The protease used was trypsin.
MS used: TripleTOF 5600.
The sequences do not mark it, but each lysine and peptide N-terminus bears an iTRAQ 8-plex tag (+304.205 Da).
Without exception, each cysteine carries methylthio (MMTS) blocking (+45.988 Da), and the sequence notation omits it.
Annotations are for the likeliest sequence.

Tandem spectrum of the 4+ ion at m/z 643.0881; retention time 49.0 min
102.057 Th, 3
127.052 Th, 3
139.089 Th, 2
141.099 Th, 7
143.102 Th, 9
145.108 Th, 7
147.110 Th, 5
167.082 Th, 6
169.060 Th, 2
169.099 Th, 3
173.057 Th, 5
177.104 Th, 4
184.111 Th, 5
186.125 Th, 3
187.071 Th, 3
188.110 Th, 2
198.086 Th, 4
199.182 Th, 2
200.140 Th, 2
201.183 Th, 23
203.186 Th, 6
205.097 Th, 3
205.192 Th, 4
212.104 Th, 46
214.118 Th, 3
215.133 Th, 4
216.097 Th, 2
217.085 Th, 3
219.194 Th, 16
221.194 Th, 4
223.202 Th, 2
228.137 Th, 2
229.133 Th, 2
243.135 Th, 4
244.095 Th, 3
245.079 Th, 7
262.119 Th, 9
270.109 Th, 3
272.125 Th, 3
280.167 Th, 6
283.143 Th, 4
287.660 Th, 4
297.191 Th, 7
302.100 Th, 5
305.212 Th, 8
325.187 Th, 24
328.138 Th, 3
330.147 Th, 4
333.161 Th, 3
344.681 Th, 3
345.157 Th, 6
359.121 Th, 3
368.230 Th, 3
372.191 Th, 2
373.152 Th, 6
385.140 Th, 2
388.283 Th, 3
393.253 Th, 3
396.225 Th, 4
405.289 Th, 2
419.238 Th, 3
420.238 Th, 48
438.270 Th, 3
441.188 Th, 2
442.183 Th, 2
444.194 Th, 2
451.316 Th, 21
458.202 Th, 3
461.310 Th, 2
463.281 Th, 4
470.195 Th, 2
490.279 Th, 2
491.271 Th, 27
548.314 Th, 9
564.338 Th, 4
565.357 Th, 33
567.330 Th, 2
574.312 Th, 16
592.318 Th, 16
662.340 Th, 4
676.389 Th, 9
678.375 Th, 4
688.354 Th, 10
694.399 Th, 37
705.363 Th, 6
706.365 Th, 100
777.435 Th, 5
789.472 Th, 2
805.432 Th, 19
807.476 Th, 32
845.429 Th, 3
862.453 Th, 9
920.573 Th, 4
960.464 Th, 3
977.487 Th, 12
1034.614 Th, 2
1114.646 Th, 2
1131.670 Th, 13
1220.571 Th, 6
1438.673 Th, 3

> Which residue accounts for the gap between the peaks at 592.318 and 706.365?
With a residue mass of 114.043, asparagine (N) matches the gap of 114.047.

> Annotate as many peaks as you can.
451.316 -> y1 +K, 565.357 -> y2 +N, 694.399 -> y3 +E, 807.476 -> y4 +L, 920.573 -> y5 +I, 1034.614 -> y6 +N, 1131.670 -> y7 +P, 420.238 -> b1 +D, 491.271 -> b2 +A, 592.318 -> b3 +T, 706.365 -> b4 +N, 805.432 -> b5 +V, 862.453 -> b6 +G, 977.487 -> b7 +D, 1220.571 -> b10 +EGG, 1438.673 -> b12 +FA, 676.389 -> y3-18, 789.472 -> y4-18, 1114.646 -> y7-17, 574.312 -> b3-18, 688.354 -> b4-18, 845.429 -> b6-17, 960.464 -> b7-17, 463.281 -> a2, 564.338 -> a3, 678.375 -> a4, 777.435 -> a5, 169.060 -> EG-18 internal, 177.104 -> GF-28 internal, 186.125 -> NV-28 internal, 187.071 -> EG internal, 198.086 -> TN-18 internal, 205.097 -> GF internal, 212.104 -> PN internal, 214.118 -> NV internal, 216.097 -> TN internal, 243.135 -> LE internal, 262.119 -> GGF internal, 272.125 -> VGD internal, 325.187 -> PNI internal, 359.121 -> GDEG internal, 396.225 -> APNI internal, 438.270 -> PNIL internal, 305.212 -> cleaved tag

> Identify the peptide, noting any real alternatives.
  DATNVGDEGGFAPNILENK 0.99

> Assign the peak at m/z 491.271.
The signal at m/z 491.271 corresponds to b2, namely the first 2 residues (DA), charge 1+.

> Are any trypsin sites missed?
There are none.